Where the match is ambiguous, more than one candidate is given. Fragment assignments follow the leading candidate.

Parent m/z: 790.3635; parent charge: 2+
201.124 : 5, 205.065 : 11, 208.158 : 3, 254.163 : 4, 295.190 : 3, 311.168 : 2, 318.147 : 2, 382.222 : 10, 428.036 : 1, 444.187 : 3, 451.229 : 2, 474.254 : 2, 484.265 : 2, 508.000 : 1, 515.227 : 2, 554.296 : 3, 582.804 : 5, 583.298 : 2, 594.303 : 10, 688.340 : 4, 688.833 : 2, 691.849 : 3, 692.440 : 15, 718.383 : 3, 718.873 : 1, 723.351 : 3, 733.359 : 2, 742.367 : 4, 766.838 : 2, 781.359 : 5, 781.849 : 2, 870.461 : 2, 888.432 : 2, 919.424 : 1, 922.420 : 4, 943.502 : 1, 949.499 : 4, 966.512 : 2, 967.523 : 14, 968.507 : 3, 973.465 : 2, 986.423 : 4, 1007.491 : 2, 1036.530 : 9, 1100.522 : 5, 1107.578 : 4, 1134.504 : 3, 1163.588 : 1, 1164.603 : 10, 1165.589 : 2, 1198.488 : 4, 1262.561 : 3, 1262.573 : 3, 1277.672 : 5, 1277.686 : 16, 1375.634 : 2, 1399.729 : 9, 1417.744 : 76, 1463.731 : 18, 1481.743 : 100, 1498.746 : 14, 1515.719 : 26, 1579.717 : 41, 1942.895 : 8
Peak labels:
208.158: y2
295.190: y3
382.222: y4
594.303: y6
870.461: y8
967.523: y9
484.265: y9²⁺
1134.504: y10
1262.573: y12
1375.634: y13
688.340: y13²⁺
205.065: b2
318.147: b3
986.423: b9
1198.488: b11
949.499: y9-H2O
1036.530: y10-H3PO4
1107.578: y11-H3PO4
554.296: y11-H3PO4²⁺
1164.603: y12-H3PO4
582.804: y12-H3PO4²⁺
1277.686: y13-H3PO4
311.168: b4-CH4SO
515.227: b6-H3PO4
888.432: b9-H3PO4
922.420: b9-CH4SO
1100.522: b11-H3PO4
781.359: p-H2O²⁺
781.849: p-NH3²⁺
1579.717: p
Putative peptide: GM(+15.99)LGAS(+79.97)PNR(+6.02)PDSSGK(+4.03) (confidence 99%)
Modifications: oxidation on M2, phosphorylation on S6, a heavy SILAC label on R9 and a SILAC label on K15
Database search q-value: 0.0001
Organism: Homo sapiens

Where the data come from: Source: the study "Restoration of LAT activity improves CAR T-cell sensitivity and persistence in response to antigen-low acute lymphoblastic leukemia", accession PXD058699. Taxonomy: Homo sapiens. Proteins were subjected to digestion with trypsin. Source instrument: Q Exactive HF-X. Fragment peaks have been charge-reduced to 1+ wherever their charge could be determined.